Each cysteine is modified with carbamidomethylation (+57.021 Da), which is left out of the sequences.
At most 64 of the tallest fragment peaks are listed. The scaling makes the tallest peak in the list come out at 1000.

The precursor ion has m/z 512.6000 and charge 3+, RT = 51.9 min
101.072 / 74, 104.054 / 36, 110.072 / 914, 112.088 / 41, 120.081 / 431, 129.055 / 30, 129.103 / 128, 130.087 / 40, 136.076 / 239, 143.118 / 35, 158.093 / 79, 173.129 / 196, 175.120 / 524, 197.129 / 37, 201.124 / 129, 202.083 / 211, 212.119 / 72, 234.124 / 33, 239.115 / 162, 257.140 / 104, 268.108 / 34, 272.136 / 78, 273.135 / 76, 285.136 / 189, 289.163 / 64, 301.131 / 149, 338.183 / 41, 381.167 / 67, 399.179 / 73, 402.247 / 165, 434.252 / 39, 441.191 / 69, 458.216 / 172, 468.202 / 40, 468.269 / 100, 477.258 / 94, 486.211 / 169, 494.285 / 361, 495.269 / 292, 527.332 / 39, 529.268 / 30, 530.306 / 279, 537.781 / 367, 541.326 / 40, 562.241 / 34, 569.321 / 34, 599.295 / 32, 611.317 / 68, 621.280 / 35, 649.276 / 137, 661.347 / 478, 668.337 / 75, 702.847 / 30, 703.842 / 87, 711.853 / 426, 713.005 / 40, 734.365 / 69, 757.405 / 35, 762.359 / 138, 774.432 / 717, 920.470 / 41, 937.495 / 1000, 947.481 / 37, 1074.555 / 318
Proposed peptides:
* ISNFHYLMQLNR [high]
PTMs: none | Elemental formula: C69H106N20O18S | Precursor mass error: +4.4 ppm | Share of listed intensity explained: 78% | Bonds covered: 11 of 11 | Protein match: WD repeat-containing protein 81 (WDR81, Q562E7) | Position in protein: 357-368 | Order not fixed by the main ion series: none
Fragment annotation: 175.120: y1, 289.163: y2, 402.247: y3, 530.306: y4, 661.347: y5, 774.432: y6, 937.495: y7, 1074.555: y8, 537.781: y8(2+), 611.317: y9(2+), 668.337: y10(2+), 711.853: y11(2+), 201.124: b2, 599.295: b5, 762.359: b6, 158.093: y1-NH3, 272.136: y2-NH3, 257.140: y4-NH3(2+), 757.405: y6-NH3, 920.470: y7-NH3, 529.268: y8-NH3(2+), 702.847: y11-H2O(2+), 173.129: a2, 734.365: a6, 202.083: internal SN, 273.135: internal HY-CO, 285.136: internal FH, 301.131: internal HY, 399.179: internal NFH, 486.211: internal SNFH, 562.241: internal NFHY, 101.072: Q immonium, 104.054: M immonium, 110.072: H immonium, 112.088: R-NH3 immonium, 120.081: F immonium, 136.076: Y immonium

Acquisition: The material is from Homo sapiens. Sample conditions: strain: HEK293; material: cells; fraction: 13. Proteolytic enzyme: trypsin. For these spectra the fragmentation method was HCD.